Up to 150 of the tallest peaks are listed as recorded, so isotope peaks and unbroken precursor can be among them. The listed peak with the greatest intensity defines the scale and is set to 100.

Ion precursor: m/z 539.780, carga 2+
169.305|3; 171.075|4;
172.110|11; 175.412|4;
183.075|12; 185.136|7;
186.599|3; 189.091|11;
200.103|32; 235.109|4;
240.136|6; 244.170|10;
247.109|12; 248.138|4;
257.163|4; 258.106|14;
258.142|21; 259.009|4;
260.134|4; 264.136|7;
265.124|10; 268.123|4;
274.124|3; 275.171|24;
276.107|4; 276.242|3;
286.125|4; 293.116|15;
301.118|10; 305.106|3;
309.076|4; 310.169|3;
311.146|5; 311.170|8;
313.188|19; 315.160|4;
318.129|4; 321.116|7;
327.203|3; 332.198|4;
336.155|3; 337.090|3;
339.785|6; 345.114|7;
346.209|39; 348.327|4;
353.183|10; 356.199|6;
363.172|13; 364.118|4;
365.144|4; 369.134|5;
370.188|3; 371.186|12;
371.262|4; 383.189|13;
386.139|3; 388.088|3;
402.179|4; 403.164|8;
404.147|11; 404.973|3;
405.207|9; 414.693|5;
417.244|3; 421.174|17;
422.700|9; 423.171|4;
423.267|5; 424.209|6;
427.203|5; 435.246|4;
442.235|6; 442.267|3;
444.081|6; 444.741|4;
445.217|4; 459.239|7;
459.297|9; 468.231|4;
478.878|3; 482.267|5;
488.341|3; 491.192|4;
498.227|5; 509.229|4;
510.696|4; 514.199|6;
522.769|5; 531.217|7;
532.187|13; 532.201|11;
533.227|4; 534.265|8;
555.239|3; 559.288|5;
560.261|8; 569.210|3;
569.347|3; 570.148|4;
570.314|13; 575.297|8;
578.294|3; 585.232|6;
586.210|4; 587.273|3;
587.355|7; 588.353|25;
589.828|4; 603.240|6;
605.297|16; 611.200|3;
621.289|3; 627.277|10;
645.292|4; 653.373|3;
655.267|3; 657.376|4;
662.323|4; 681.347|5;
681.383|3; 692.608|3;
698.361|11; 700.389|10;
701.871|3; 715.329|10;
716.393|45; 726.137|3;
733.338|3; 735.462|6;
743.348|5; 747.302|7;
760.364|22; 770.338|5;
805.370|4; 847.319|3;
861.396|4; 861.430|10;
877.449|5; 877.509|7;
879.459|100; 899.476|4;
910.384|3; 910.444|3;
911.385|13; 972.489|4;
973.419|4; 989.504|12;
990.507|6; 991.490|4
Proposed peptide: AQYEQLAQK
Match probability: 0.99
Modified residues: none
Molecular formula: C47H75N13O16
Share of listed intensity explained: 34%
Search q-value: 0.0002
Source protein: Keratin, type I cytoskeletal 18 (Krt18, Q5BJY9)
Residues: 247-255
Taxon: Rattus norvegicus
Fragment assignments:
* 879.46 = y7
* 716.39 = y6
* 346.21 = y3
* 200.10 = b2
* 275.17 = y2
* 258.14 = y2-NH3
* 313.19 = int(QLA)
* 421.17 = int(QYE)
* 363.17 = b3
* 989.50 = y8-H2O
* 183.08 = b2-NH3
* 172.11 = a2
* 459.30 = y4
* 403.16 = int(QYE-H2O)
* 587.36 = y5
* 603.24 = b5-NH3
* 990.51 = y8-H2O isotope
* 257.16 = y2-H2O
* 442.27 = y4-NH3

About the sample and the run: The sample originates from Rattus norvegicus. Recorded for this sample: strain: Sprague-Dawley; material: liver tissue. Peptides were generated by digestion with trypsin. For these measurements the instrument was impact II.